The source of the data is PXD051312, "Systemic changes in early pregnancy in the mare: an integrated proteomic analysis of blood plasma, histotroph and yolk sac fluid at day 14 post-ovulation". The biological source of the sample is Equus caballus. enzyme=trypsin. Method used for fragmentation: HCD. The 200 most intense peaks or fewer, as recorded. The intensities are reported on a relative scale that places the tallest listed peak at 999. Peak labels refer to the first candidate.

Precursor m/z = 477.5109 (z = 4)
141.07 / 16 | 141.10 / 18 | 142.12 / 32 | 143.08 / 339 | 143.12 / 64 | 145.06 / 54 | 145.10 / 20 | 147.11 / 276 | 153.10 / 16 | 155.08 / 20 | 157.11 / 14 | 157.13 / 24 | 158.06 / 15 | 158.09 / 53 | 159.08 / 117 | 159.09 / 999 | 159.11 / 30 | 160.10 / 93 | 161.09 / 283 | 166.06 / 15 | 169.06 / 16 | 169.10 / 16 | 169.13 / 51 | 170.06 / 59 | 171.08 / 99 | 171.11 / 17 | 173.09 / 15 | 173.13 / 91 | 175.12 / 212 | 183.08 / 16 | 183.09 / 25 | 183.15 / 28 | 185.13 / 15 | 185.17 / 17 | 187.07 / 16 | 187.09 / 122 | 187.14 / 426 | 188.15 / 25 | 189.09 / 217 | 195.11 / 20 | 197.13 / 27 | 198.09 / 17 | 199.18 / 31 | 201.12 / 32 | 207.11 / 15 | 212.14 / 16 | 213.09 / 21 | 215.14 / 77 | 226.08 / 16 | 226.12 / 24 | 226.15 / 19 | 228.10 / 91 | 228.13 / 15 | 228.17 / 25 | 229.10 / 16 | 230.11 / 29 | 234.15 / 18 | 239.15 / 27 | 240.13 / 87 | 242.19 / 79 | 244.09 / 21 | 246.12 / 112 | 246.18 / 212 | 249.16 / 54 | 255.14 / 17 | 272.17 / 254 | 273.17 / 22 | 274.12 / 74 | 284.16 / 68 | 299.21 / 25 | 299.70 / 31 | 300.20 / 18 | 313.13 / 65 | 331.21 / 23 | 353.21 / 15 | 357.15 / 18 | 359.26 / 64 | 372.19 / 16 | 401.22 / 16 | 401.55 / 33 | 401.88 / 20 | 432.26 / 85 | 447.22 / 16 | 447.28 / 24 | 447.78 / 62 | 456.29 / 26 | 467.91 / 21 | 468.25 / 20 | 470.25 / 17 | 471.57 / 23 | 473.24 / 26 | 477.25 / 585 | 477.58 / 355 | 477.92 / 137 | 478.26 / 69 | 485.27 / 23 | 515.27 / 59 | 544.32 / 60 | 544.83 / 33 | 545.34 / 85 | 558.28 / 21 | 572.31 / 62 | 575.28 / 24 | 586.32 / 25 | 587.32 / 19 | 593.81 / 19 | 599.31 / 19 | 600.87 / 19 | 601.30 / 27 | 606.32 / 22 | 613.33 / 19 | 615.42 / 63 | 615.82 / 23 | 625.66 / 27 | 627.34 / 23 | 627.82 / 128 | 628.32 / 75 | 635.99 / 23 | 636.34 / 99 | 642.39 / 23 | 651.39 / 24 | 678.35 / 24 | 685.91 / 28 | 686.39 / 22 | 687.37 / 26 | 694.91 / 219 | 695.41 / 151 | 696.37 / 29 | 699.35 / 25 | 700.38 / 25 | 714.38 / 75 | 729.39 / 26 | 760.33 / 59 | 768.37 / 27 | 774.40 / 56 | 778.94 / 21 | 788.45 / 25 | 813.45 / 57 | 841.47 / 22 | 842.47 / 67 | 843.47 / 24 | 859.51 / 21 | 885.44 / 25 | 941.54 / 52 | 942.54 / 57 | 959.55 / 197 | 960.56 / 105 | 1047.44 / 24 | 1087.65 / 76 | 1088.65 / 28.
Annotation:
mz,ion
147.11,y1
246.18,y2
359.26,y3
615.42,y5
959.55,y8
1087.65,y9
544.32,y9++
600.87,y10++
651.39,y11++
694.91,y12++
189.09,b2
228.17,y2-H2O
299.70,y5-NH3++
941.54,y8-H2O
642.39,y11-H2O++
685.91,y12-H2O++
686.39,y12-NH3++
778.94,y13-H2O++
171.08,b2-H2O
228.10,b3-H2O
161.09,a2
141.07,int TG-H2O
145.06,int GS
159.08,int TG
187.14,int TL-CO
197.13,int TL-H2O
215.14,int TL
230.11,int TQ
242.19,int LK
244.09,int QD
246.12,int SW-CO
274.12,int SW
372.19,int DQK
473.24,int KTQD
485.27,int DQKI
159.09,W immonium
160.10,W immonium isotope
188.15,int TL-CO isotope
544.83,y9++ isotope
695.41,y12++ isotope
942.54,y8-H2O isotope
960.56,y8 isotope
1088.65,y9 isotope
Possible sequences:
1. STGSWSTLKTQDQKIVK, confident
Share of listed intensity explained: 47%
Bonds covered: 10 of 16
Protein's organism: Equus caballus
Measured neutral mass: 1906.014 Da
Stretches of unproven order: S1-T2, G3-W5, T10-D12, Q13-K14